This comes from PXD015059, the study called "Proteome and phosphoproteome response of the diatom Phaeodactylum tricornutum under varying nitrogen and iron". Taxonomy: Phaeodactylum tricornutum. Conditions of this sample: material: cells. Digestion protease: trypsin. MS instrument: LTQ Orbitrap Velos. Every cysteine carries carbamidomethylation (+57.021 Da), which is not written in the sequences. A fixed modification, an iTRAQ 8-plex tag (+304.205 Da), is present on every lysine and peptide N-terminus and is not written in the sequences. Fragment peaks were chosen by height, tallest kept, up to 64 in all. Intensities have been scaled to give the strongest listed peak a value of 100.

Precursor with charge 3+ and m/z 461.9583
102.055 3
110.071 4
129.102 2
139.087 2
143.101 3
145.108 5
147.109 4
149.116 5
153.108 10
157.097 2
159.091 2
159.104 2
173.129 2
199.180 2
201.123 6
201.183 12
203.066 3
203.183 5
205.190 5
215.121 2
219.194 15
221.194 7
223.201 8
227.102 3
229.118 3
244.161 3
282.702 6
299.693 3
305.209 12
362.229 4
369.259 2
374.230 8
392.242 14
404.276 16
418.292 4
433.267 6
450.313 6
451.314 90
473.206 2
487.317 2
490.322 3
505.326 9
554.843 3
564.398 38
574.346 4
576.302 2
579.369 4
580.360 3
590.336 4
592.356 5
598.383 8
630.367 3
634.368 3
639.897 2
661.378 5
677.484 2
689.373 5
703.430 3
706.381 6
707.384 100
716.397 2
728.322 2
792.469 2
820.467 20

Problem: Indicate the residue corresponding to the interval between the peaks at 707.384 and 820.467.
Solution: Here the gap is 113.083, a match for leucine or isoleucine (L/I) with its residue mass of 113.084.

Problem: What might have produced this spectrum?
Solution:
1) SLSDIIK: 85%
2) SLSDLIK: 5%
3) SISDILK: 5%
These differ only by I and L, which have the same mass.

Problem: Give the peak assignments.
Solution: 451.314 [y1] | 564.398 [y2] | 282.702 [y2^2] | 677.484 [y3] | 392.242 [b1] | 505.326 [b2] | 592.356 [b3] | 707.384 [b4] | 820.467 [b5] | 487.317 [b2-H2O] | 574.346 [b3-H2O] | 689.373 [b4-H2O] | 792.469 [a5] | 173.129 [internal-LS-CO] | 201.123 [internal-LS] | 203.066 [internal-SD] | 229.118 [internal-DI] | 305.209 [tag ion]

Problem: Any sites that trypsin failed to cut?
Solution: No site was missed.

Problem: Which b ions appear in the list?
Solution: b1, b2, b3, b4 and b5.

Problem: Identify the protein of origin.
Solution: DNA-directed RNA polymerase subunit beta' (rpoC1, A0T0D8), residues 406 to 412; it is shared, with other genes numbering 2.